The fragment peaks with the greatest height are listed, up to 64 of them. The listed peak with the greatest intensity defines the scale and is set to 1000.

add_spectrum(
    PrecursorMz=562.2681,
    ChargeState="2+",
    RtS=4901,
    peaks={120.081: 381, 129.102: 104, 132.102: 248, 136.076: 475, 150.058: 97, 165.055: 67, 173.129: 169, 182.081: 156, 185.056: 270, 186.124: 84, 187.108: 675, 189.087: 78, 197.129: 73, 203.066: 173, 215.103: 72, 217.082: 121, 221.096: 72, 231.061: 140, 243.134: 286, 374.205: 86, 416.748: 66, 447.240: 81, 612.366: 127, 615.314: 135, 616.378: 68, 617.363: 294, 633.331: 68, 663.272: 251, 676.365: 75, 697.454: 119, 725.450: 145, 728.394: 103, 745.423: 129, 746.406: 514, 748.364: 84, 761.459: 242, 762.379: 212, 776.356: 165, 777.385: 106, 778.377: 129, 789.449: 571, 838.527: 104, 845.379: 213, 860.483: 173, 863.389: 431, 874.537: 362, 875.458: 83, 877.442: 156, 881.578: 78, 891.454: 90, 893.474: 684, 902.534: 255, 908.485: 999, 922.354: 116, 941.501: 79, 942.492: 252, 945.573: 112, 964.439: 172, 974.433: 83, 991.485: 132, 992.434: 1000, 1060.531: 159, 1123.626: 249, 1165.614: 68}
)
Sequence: DDFERISEL, 99%
PTMs: none
Molecular formula: C48H74N12O19
Calculated monoisotopic mass: 1122.5193 Da
Precursor error: +2.1 ppm
Explained intensity: 39%
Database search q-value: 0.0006
Protein match: Dual specificity mitogen-activated protein kinase kinase 2 (MAP2K2, P36507)
Protein's organism: Homo sapiens
Observed mass: 1122.522 Da
Order not fixed by the main ion series: none
Explained peaks: 132.102 (y1); 617.363 (y5); 746.406 (y6); 893.474 (y7); 447.240 (y7²⁺); 231.061 (b2); 663.272 (b5); 776.356 (b6); 863.389 (b7); 992.434 (b8); 243.134 (y2-H2O); 728.394 (y6-H2O); 875.458 (y7-H2O); 845.379 (b7-H2O); 203.066 (a2); 748.364 (a6); 964.439 (a8); 120.081 (imm(F))
Likely interfering peptide: DVYERLTNL/2 at m/z 561.79, with 215.103 (b2); 616.378 (y5); 745.423 (y6); 877.442 (b7); 908.485 (y7); 991.485 (b8)

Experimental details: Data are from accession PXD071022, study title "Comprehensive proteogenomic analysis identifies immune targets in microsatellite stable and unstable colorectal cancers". The sample analysed here came from Homo sapiens. Sample details: material: primary tumor tissue (colon); clinical group: colorectal adenocarcinoma; extract: HLA class I peptides (W6/32 immunoprecipitation). No protease was added before measurement. MS/MS acquired on Orbitrap Ascend.